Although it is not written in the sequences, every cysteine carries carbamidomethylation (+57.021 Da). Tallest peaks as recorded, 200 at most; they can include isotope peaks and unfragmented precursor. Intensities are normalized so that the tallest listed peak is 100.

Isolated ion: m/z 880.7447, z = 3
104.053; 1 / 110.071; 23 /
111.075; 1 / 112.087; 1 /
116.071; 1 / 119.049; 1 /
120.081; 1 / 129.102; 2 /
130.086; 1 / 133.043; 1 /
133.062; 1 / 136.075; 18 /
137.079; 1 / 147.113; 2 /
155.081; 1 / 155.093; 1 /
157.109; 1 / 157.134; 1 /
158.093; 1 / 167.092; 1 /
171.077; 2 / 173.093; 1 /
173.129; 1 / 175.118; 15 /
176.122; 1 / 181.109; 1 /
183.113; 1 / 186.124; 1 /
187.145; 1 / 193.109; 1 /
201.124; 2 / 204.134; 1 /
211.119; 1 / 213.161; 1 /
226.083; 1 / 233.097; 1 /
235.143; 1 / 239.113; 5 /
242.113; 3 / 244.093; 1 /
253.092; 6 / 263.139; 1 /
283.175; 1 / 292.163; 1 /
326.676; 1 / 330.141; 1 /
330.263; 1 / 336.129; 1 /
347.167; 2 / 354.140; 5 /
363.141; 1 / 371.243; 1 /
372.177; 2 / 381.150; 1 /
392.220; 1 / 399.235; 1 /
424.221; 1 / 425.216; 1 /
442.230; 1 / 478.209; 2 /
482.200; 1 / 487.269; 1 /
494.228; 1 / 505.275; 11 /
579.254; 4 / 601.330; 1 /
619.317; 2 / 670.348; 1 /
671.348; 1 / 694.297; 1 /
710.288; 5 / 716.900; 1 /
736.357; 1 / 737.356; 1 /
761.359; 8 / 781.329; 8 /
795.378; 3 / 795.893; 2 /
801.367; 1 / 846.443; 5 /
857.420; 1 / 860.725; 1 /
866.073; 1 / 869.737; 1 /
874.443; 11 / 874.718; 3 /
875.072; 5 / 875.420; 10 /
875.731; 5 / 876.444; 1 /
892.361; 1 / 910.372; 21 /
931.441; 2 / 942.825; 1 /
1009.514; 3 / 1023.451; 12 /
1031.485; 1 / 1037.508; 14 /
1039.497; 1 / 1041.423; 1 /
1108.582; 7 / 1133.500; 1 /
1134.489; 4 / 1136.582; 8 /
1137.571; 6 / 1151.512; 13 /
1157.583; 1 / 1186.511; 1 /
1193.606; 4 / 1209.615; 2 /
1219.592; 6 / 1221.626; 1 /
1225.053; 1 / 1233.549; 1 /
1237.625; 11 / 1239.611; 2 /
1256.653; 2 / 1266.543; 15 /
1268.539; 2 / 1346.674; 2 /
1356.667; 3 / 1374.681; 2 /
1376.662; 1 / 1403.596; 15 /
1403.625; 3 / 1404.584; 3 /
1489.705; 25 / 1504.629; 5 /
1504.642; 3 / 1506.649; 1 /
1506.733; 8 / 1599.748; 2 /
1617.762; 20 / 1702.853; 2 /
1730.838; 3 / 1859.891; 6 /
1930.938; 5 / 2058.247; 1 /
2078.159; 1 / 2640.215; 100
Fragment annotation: 175.12 is y1 +R | 347.17 is y3 +GD | 478.21 is y4 +M | 579.25 is y5 +T | 710.29 is y6 +M | 781.33 is y7 +A | 910.37 is y8 +E | 1023.45 is y9 +I | 1151.51 is y10 +Q | 1266.54 is y11 +D | 1403.60 is y12 +H | 1504.64 is y13 +T | 399.24 is b3 +RLE | 601.33 is b5 +TT | 761.36 is b6 +C | 874.44 is b7 +I | 1037.51 is b8 +Y | 1136.58 is b9 +V | 1237.63 is b10 +T | 619.32 is b10²⁺ | 1374.68 is b11 +H | 1489.71 is b12 +D | 1617.76 is b13 +Q | 1730.84 is b14 +I | 1859.89 is b15 +E | 1930.94 is b16 +A | 1031.49 is b17²⁺ +M | 1233.55 is b21²⁺ | 157.11 is y1-H2O | 158.09 is y1-NH3 | 330.14 is y3-NH3 | 892.36 is y8-H2O | 1133.50 is y10-H2O | 1134.49 is y10-NH3 | 931.44 is y16-H2O²⁺ | 292.16 is b5-H2O²⁺ | 372.18 is b6-H2O²⁺ | 857.42 is b7-NH3 | 1356.67 is b11-H2O | 736.36 is b12-H2O²⁺ | 1599.75 is b13-H2O | 1225.05 is b21-NH3²⁺ | 371.24 is a3 | 846.44 is a7 | 1009.51 is a8 | 1108.58 is a9 | 1702.85 is a14 | 875.07 is p-NH3³⁺ | 2640.22 is p | 173.13 is internal VT-CO | 183.11 is internal VT-H2O | 201.12 is internal VT | 211.12 is internal TH-CO | 233.10 is internal MT | 235.14 is internal YV-CO | 239.11 is internal TH | 244.09 is internal DQ | 253.09 is internal HD | 263.14 is internal YV | 336.13 is internal THD-H2O | 354.14 is internal THD | 381.15 is internal HDQ | 442.23 is internal QIEA | 482.20 is internal THDQ | 104.05 is imm M | 110.07 is imm H | 112.09 is imm R-NH3 | 133.04 is imm C(cam) | 136.08 is imm Y | 111.08 is imm H+i | 137.08 is imm Y+i | 176.12 is y1+i
Leading candidate: RLETTCIYVTHDQIEAMTMGDR (confidence 0.99)
Molecular formula: C109H178N32O38S3 | Monoisotopic mass: 2639.2142 Da | Matched intensity: 79% | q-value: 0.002 | Measured neutral mass: 2639.212 Da | Stretches of unproven order: R1-E3, G20-D21

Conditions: Digested with trypsin. The mass spectrometer used for acquisition was Q Exactive. The peak lists were processed by MaxQuant, which moves fragments of known charge to their 1+ m/z.